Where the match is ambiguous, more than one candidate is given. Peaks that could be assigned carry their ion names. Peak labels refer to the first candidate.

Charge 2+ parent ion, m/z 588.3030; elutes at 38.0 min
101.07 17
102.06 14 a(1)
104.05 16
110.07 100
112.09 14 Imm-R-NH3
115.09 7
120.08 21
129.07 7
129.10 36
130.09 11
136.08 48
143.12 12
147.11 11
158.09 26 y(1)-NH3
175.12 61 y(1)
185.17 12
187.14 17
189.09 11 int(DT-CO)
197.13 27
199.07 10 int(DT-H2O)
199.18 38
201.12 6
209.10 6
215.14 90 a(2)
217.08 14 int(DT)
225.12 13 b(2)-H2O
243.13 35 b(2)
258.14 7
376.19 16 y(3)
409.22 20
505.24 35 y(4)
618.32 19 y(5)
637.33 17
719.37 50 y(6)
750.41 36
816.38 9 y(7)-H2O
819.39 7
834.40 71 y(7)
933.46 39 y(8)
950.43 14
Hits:
* ELVDTIESNR, high, 99%
PTMs: none | Chemical formula: C48H82N14O20 | Matched intensity: 52% | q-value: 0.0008 | From protein: Lipoprotein (HMPREF9195_02205, A0AA87NPY4) | Protein positions: 256-265 | Observed mass: 1174.591 Da | Residues the ladder does not order: E1-L2, S8-N9

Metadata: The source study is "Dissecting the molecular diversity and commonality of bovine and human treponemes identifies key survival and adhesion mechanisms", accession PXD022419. Proteins were subjected to digestion with trypsin. Tandem mass spectra were obtained on Q Exactive.